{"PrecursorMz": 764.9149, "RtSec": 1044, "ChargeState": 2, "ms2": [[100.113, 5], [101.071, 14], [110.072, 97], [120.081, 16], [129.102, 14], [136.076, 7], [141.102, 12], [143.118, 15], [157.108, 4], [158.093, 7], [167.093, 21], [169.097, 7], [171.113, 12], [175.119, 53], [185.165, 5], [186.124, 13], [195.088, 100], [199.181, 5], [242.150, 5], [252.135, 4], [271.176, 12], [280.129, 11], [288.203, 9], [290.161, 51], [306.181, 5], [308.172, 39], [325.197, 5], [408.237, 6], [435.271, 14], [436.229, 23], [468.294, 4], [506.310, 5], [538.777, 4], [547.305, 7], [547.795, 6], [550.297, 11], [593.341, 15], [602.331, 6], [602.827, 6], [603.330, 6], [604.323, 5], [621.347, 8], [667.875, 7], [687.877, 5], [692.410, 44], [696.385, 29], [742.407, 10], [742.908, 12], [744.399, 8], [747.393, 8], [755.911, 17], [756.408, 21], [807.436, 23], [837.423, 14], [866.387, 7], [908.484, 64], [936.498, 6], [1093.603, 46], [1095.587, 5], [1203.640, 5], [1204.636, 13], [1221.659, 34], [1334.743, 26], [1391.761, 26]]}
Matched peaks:
mz,ion
175.119,y1 +R
288.203,y2 +L
435.271,y3 +F
506.310,y4 +A
593.341,y5 +S
692.410,y6 +V
807.436,y7 +D
908.484,y8 +T
1093.603,y9 +K(cam)
547.305,y9^2
1221.659,y10 +Q
1334.743,y11 +L
667.875,y11^2
1391.761,y12 +G
696.385,y12^2
195.088,b2 +HG
308.172,b3 +L
436.229,b4 +Q
621.347,b5 +K(cam)
837.423,b7 +TD
936.498,b8 +V
157.108,y1-H2O
158.093,y1-NH3
271.176,y2-NH3
1203.640,y10-H2O
1204.636,y10-NH3
602.331,y10-H2O^2
687.877,y12-NH3^2
290.161,b3-H2O
604.323,b5-NH3
538.777,b10-H2O^2
167.093,a2
408.237,a4
755.911,parent-H2O^2
756.408,parent-NH3^2
143.118,internal GL-CO
171.113,internal GL
242.150,internal LQ
101.071,immonium Q
110.072,immonium H
120.081,immonium F
Top candidate: HGLQK(cam)TDVSAFLR
Confidence: 90%
Other possibilities: n/a
Error: -0.3 ppm
Explained intensity: 84%
Precursor neutral mass: 1527.815 Da
Stretches of unproven order: none

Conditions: organism=Mus musculus. The protease used was trypsin. For these measurements the instrument was Q Exactive HF and fragmentation was done by HCD.